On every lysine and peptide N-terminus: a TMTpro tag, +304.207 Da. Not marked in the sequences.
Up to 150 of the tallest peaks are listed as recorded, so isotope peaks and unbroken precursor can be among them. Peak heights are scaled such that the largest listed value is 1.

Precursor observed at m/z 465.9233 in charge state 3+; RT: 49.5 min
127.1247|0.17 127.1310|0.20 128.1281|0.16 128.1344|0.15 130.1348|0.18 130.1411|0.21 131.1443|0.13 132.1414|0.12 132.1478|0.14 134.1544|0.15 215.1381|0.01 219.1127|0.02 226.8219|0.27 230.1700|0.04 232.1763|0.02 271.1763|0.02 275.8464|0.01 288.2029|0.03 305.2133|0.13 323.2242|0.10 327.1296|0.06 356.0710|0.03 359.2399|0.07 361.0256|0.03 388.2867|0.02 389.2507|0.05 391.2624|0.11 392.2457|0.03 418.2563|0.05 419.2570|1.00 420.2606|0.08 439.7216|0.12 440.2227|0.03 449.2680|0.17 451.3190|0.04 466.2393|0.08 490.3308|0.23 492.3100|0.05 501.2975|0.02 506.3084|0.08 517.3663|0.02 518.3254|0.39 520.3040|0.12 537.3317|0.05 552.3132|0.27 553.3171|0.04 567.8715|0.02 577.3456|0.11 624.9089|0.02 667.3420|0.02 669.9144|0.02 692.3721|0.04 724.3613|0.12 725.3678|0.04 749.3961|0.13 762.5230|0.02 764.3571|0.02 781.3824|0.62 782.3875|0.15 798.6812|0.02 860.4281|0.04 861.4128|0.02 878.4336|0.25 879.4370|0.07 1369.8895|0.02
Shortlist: {"NVPGGDYTIR": 0.99}
Modified residues: only the fixed ones
Formula: C55[13C]7H99N15[15N]2O19
Mass error: +0.1 ppm
Taxon: Bdellovibrio bacteriovorus
Order not shown by the fragments: I9-R10
Peak identities: {"419.2570": "b1", "781.3824": "y7", "518.3254": "b2", "552.3132": "y4", "878.4336": "y8", "490.3308": "a2", "130.1411": "reporter", "127.1310": "reporter", "130.1348": "reporter", "127.1247": "reporter", "128.1281": "reporter", "128.1344": "reporter", "134.1544": "reporter", "782.3875": "y7 iso1", "132.1478": "reporter", "131.1443": "reporter", "305.2133": "tag ion", "132.1414": "reporter", "439.7216": "y8^2", "724.3613": "y6", "391.2624": "a1", "420.2606": "b1 iso1", "879.4370": "y8 iso1", "327.1296": "int PGGD", "389.2507": "y3", "553.3171": "y4 iso1", "860.4281": "y8-18", "725.3678": "y6 iso1", "288.2029": "y2", "440.2227": "y8^2 iso1", "271.1763": "y2-17", "667.3420": "y5", "764.3571": "y7-17", "861.4128": "y8-17", "501.2975": "b2-17", "215.1381": "int TI"}

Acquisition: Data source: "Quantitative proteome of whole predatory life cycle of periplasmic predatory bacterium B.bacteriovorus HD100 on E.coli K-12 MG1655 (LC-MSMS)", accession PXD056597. organism=Bdellovibrio bacteriovorus HD100. Enzyme: trypsin. Acquisition was done on Orbitrap Fusion Lumos.